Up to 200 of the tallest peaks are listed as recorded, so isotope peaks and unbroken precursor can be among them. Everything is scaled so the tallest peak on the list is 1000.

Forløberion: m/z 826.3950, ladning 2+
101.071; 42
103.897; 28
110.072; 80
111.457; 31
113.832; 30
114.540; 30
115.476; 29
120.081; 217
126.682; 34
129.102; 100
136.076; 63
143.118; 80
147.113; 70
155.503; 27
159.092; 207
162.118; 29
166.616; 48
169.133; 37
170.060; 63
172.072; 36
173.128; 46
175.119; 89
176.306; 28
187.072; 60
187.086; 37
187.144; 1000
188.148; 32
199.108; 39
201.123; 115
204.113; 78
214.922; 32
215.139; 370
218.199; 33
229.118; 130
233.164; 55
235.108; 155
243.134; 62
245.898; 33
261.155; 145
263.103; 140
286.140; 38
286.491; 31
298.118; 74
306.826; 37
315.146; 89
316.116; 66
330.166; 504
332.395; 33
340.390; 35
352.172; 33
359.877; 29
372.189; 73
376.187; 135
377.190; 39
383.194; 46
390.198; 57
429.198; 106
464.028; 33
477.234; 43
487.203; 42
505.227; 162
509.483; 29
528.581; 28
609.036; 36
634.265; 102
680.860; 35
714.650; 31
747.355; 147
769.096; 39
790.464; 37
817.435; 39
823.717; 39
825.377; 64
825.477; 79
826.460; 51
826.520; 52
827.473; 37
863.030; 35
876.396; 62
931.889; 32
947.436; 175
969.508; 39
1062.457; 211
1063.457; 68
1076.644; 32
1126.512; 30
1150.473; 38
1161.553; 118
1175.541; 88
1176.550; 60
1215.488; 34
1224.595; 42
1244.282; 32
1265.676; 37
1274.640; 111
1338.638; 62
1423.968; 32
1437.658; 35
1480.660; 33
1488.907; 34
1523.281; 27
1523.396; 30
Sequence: TLDFLDAELEDENK (99%)
PTMs: none | Cleavages seen: 12 of 13 | Protein: Voltage-dependent calcium channel subunit alpha-2/delta-2 (CACNA2D2, Q9NY47) | Position in protein: 576-589 | Protein's organism: Homo sapiens
Fragment assignments: 147.113 y1, 261.155 y2, 390.198 y3, 505.227 y4, 634.265 y5, 747.355 y6, 876.396 y7, 947.436 y8, 1062.457 y9, 1175.541 y10, 215.139 b2, 330.166 b3, 477.234 b4, 129.102 y1-H2O, 372.189 y3-H2O, 187.144 a2, 187.072 internal-DA, 201.123 internal-LD-CO, 229.118 internal-LD, 235.108 internal-DF-CO, 243.134 internal-EL, 263.103 internal-DF, 316.116 internal-DAE, 376.187 internal-LDF, 429.198 internal-LDAE, 487.203 internal-ELED, 120.081 immonium F, 188.148 a2 13C, 377.190 internal-LDF 13C, 1063.457 y9 13C, 1176.550 y10 13C

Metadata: Material from Homo sapiens was analysed. Sample conditions: clinical group: histologically normal; time: adult; material: lung; extract: basic reversed-phase peptide fractionation; method: basic reversed-phase fractionation, LTQ Orbitrap Velos; fraction: 19. For these spectra the fragmentation method was HCD.